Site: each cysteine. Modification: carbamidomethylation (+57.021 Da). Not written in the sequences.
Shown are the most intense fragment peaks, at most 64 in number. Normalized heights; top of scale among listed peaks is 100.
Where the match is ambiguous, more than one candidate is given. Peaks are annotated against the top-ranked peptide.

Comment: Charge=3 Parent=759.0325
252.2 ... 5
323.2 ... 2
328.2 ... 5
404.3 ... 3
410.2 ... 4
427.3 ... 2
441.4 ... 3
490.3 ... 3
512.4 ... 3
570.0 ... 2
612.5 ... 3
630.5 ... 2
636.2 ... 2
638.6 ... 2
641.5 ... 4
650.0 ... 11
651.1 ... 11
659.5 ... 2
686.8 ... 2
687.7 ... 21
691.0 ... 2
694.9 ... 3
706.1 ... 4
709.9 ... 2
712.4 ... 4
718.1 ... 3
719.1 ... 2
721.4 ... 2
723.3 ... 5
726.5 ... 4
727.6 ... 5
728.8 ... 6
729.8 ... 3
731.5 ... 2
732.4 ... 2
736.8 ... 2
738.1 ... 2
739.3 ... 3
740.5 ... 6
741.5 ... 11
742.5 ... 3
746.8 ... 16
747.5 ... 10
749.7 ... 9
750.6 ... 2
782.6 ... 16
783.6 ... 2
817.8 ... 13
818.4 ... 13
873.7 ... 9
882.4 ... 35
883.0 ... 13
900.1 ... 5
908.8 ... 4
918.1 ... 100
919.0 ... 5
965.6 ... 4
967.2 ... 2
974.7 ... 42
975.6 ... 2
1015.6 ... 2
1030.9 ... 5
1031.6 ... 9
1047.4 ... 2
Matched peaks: y6 739.3; y12++ 746.8; y13++ 782.6; y14++ 817.8; y15++ 882.4; y16++ 918.1; y17++ 974.7; y17+++ 650.0; y18+++ 687.7; b3 328.2; b4 441.4; b5 512.4; b7 712.4; b12++ 651.1; y15-H2O++ 873.7
Putative IDs: {"DVLLAEAAGCHYHVCHVSTK(+8)": "99%"}
Modifications: a heavy SILAC label on K20 | Calculated monoisotopic mass: 2274.0765 Da | Precursor mass error: -0.4 ppm | Bond coverage: 9 of 19 | Order not fixed by the main ion series: D1-V2, G9-Y12, H13-V14, C15-K20

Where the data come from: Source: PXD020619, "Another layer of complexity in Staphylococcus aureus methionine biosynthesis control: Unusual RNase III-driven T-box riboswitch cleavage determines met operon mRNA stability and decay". The sample material stems from Staphylococcus aureus subsp. aureus str. Newman. The proteins were cleaved with trypsin. Acquired with CID fragmentation. Fragments were measured at unit resolution, so match them within 0.5 m/z.